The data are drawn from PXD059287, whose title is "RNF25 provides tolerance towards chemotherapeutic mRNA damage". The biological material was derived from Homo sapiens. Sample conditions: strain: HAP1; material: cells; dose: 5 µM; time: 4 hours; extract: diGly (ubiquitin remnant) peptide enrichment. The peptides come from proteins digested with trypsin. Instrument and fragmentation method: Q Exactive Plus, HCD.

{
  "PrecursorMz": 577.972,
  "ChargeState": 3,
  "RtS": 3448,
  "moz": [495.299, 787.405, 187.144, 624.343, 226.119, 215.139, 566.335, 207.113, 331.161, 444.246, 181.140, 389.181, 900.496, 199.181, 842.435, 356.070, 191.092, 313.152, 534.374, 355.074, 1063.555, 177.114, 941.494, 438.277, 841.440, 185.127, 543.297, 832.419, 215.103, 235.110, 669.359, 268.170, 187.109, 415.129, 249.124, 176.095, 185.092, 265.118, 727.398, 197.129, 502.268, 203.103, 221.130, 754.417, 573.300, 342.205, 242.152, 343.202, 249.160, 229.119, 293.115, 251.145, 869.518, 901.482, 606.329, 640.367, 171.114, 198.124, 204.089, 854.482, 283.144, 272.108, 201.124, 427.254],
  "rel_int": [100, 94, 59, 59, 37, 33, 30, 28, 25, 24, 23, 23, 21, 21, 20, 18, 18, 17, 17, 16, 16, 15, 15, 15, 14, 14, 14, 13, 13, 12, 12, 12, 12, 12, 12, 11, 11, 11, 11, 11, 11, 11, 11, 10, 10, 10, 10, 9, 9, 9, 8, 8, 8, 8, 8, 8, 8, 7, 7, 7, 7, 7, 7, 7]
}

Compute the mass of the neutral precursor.
1730.894 Da, the result of (m/z minus 1.00728) times 3.

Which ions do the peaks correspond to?
181.14,y1
268.17,y2
438.28,y4
495.30,y5
624.34,y6
787.41,y7
900.50,y8
1063.56,y9
203.10,b2
331.16,b3
444.25,b4
669.36,b6
832.42,b7
251.15,y2-17
606.33,y6-18
185.09,b2-18
313.15,b3-18
171.11,internal-GI
198.12,internal-PQ-28
201.12,internal-IS
226.12,internal-PQ
242.15,internal-QI
265.12,internal-YE-28
293.12,internal-YE
389.18,internal-PQY
502.27,internal-IPQY

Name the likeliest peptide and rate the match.
TTQIPQYLYEGGISR(+6.02)
Est. probability: 0.99

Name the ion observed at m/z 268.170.
m/z 268.170 is labelled y2, which refers to the last 2 residues (SR), charge 1+.

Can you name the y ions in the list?
y1, y2, y4, y5, y6, y7, y8 and y9.